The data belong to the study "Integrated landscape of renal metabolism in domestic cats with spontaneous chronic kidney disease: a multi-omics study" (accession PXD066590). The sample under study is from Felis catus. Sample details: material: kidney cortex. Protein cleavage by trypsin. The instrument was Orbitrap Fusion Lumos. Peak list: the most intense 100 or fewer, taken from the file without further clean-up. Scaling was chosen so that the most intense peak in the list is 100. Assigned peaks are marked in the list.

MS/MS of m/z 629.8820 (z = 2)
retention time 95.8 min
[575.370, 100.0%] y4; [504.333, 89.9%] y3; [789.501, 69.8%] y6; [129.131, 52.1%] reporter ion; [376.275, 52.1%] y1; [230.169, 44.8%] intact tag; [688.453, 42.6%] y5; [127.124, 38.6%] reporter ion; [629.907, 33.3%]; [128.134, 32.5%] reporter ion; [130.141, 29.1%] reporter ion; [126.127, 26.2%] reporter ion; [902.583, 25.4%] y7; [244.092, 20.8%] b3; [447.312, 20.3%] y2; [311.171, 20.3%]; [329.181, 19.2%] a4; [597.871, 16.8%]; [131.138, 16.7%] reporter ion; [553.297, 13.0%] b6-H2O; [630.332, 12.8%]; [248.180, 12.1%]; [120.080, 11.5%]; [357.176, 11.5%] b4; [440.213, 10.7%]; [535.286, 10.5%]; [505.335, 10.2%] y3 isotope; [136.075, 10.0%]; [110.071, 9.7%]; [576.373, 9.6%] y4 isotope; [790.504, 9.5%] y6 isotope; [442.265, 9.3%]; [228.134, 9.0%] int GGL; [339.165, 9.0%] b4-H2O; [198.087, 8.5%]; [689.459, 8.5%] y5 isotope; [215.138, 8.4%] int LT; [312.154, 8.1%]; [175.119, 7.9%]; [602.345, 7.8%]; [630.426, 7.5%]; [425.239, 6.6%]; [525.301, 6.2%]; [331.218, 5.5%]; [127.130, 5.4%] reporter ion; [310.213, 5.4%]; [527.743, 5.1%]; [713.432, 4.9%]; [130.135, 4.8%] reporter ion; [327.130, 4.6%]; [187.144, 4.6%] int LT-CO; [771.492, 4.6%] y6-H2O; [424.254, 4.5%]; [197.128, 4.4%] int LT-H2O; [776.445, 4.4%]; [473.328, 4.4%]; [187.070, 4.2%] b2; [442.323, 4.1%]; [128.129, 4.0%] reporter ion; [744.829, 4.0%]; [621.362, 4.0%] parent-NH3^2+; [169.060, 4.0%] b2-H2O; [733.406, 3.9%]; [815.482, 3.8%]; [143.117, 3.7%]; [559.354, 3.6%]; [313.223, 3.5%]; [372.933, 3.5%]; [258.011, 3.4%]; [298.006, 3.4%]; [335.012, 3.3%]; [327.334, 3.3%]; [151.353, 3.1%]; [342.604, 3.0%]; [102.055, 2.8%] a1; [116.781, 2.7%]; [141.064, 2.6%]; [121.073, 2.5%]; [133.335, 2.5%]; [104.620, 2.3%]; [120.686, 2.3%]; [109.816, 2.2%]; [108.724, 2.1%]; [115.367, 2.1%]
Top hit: EGGLLTLAGAK(tmt), 99%
Formula: C53[13C]4H100N13[15N]O17
Calculated mass: 1257.7495 Da
Intensity explained: 72%
Backbone bonds with an ion: 9 of 10
Taxon: Felis catus
Stretches of unproven order: E1-G2